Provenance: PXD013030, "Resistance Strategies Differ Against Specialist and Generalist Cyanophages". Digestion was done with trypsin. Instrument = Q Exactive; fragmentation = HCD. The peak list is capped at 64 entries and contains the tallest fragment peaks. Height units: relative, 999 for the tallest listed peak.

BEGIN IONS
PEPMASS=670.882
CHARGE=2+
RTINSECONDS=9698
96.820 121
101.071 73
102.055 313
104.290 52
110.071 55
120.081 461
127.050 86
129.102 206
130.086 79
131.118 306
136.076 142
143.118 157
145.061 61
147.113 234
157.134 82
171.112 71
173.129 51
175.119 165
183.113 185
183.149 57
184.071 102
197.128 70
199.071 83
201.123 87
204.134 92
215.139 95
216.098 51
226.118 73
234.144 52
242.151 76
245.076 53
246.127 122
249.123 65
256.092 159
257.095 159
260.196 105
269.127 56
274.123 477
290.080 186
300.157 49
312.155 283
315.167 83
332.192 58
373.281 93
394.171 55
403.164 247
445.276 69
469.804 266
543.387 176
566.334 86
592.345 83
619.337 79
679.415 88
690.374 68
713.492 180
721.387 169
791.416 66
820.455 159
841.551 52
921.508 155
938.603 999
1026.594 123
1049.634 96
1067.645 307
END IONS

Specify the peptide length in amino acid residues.
Residues: 12.

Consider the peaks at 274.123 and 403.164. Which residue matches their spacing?
The step is 129.041; glutamate (E) has residue mass 129.043 and matches it.

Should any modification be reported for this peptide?
Yes. The peptide carries the following: carbamidomethylation on C2.

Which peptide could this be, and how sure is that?
LC[Carbamidomethyl]EPQGLGIIIK
How sure: confident

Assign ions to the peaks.
147.11 (y1); 260.20 (y2); 373.28 (y3); 543.39 (y5); 713.49 (y7); 841.55 (y8); 938.60 (y9); 469.80 (y9++); 1067.65 (y10); 274.12 (b2); 403.16 (b3); 129.10 (y1-H2O); 130.09 (y1-NH3); 1049.63 (y10-H2O); 246.13 (a2); 566.33 (internal PQGLGI); 101.07 (Imm-Q); 102.06 (Imm-E)

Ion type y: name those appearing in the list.
y1, y2, y3, y5, y7, y8, y9 and y10.